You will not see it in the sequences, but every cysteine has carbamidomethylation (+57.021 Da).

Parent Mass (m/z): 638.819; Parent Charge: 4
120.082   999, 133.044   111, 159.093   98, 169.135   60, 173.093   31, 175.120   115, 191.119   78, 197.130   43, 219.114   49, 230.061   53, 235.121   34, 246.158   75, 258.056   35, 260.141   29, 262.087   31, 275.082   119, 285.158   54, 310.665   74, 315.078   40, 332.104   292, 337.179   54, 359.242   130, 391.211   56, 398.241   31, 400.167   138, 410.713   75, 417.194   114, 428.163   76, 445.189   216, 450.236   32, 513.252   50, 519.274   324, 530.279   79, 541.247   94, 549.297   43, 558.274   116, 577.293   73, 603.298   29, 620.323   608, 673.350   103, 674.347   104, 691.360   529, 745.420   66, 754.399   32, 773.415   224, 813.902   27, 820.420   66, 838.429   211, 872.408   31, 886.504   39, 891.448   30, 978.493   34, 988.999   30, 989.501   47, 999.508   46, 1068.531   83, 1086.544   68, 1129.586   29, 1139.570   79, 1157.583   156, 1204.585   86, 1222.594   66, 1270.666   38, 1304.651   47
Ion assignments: Imm-F (120.082), y5+ (620.323), y6+ (691.360), y4+ (519.274), b3+ (332.104), b4+ (445.189), y7+ (838.429), y3+ (359.242), b2+ (275.082), b5+ (558.274), y1+ (175.120), a4+ (417.194), a1+ (133.044), int(PVWGPH) (674.347), y6-H2O+ (673.350), Imm-W (159.093), b5-NH3+ (541.247), y11-H2O+ (1204.585), a5+ (530.279), int(AF-CO) (191.119), b4-NH3+ (428.163), y7-H2O++ (410.713), y2+ (246.158), y5++ (310.665), y11+ (1222.594), y7-H2O+ (820.420), int(PV-CO) (169.135), int(GPHV) (391.211), y6-H2O++ (337.179), int(NGL) (285.158), int(AF) (219.114), y18-NH3++ (989.501), int(PV) (197.130), b3-NH3+ (315.078), b2-NH3+ (258.056), int(PH) (235.121), y9-H2O+ (978.493), b7+ (754.399), int(AT) (173.093), int(TC) (262.087), int(NGLL) (398.241), y8-H2O+ (891.448), y18-H2O++ (988.999), y4++ (260.141), y5-NH3+ (603.298), b15-NH3++ (813.902)
Best candidate: CNGLLPVWGPHVPESAFATCLAR
Match confidence: very strong
Modified residues: only the fixed ones | Formula: C114H174N32O31S2 | Explained intensity: 82% | Cleavages seen: 13 of 22 | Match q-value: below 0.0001 | Neutral mass: 2551.247 Da | Order not fixed by the main ion series: C1-N2, P6-V7, W8-V12, P13-A16

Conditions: The proteins had been digested by trypsin. The measurements used Orbitrap Exploris 480 as the mass spectrometer and HCD for fragmentation.